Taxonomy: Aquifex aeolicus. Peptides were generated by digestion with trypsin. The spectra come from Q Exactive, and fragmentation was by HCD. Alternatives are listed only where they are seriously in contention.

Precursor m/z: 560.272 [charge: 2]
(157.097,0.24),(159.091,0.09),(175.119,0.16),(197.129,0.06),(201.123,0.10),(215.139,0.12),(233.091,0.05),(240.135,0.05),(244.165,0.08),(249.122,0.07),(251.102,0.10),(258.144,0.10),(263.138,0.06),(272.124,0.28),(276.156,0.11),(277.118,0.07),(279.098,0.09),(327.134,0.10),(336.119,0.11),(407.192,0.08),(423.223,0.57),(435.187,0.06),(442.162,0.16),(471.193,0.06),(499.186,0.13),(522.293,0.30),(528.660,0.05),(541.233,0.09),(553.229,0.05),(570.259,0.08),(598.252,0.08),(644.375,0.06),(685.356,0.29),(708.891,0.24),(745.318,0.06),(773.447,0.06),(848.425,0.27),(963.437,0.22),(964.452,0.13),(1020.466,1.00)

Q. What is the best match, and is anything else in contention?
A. VGDYYVFEK (confidence 0.99)

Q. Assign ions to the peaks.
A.
mz,ion
157.097,b2+
249.122,int(FE-CO)
251.102,int(DY-CO)
258.144,y2-H2O+
263.138,int(YV)
272.124,b3+
276.156,y2+
277.118,int(FE)
279.098,int(DY)
327.134,int(YY)
336.119,int(GDY)
407.192,a4+
423.223,y3+
435.187,b4+
442.162,int(DYY)
499.186,int(GDYY)
522.293,y4+
541.233,int(DYYV)
570.259,a5+
598.252,b5+
685.356,y5+
848.425,y6+
963.437,y7+
1020.466,y8+

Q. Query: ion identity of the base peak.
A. m/z 1020.466 is identified as y8+, representing the last 8 residues (GDYYVFEK), charge 1+.